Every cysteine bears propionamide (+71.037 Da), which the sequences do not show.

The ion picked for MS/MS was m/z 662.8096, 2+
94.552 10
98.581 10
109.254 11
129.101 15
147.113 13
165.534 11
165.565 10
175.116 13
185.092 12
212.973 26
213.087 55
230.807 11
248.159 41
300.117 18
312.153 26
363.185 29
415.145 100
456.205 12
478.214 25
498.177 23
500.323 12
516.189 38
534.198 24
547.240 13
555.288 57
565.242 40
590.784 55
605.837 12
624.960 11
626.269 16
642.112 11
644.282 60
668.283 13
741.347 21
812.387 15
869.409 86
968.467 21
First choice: GSPDVGAGEPGPER (prob. 99%)
Modifications: none; Monoisotopic mass: 1323.6055 Da; Precursor error: -0.6 ppm; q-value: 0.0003; Source protein: Dpy-19 like C-mannosyltransferase 1 (DPY19L1, F1N3H6); Species: Bos taurus; Residues the ladder does not order: G1-S2, P3-D4, G8-E9, P10-E13
Peaks accounted for:
- 175.116: y1
- 300.117: SPD internal
- 312.153: PDV internal
- 456.205: b5
- 555.288: y5
- 590.784: y12²⁺
- 741.347: y7
- 812.387: y8
- 869.409: y9
- 968.467: y10

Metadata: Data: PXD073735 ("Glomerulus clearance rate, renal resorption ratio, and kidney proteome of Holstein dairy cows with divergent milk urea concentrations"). The sample was sourced from Bos taurus. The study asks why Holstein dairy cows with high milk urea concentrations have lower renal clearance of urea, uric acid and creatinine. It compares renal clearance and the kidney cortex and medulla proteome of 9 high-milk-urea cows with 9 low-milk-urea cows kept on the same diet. The digestion used trypsin. Run on Q Exactive HF.